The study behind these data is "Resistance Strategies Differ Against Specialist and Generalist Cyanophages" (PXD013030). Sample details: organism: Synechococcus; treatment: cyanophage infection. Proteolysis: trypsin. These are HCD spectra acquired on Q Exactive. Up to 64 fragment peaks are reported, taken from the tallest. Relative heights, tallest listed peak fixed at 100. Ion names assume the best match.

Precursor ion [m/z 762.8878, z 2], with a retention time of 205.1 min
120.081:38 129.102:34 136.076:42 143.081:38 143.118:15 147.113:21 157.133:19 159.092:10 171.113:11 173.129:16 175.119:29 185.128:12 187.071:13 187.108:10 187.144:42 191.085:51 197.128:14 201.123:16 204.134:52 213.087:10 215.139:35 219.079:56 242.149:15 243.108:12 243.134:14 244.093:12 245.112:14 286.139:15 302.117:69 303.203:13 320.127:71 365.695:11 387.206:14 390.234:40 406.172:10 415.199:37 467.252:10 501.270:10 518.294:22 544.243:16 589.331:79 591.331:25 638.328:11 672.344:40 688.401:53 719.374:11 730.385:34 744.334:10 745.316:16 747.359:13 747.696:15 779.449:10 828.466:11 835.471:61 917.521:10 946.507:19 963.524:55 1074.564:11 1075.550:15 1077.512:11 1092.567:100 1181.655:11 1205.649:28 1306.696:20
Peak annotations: 1092.567 -> y(10) | 589.331 -> y(6) | 320.127 -> b(3) | 302.117 -> b(3)-H2O | 835.471 -> y(8) | 219.079 -> b(2) | 963.524 -> y(9) | 688.401 -> y(7) | 204.134 -> y(2) | 191.085 -> a(2) | 187.144 -> TI-CO internal | 390.234 -> y(4) | 120.081 -> immonium F | 415.199 -> b(4)-H2O | 215.139 -> TI internal | 129.102 -> y(1)-H2O | 1205.649 -> y(11) | 518.294 -> y(5) | 147.113 -> y(1) | 1306.696 -> y(12) | 946.507 -> y(9)-NH3 | 544.243 -> b(5)-H2O | 143.118 -> VA-CO internal | 1075.550 -> y(10)-NH3 | 197.128 -> TI-H2O internal | 243.134 -> IE internal | 303.203 -> y(3) | 719.374 -> y(13)++ | 1074.564 -> y(10)-H2O | 171.113 -> VA internal | 187.108 -> y(2)-NH3 | 501.270 -> y(5)-NH3
Best match: SMTIEQFVAQSVGK [very strong, 99%]
Matched intensity: 68% | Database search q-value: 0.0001 | Measured neutral mass: 1523.761 Da | Residues whose order the peaks leave open: none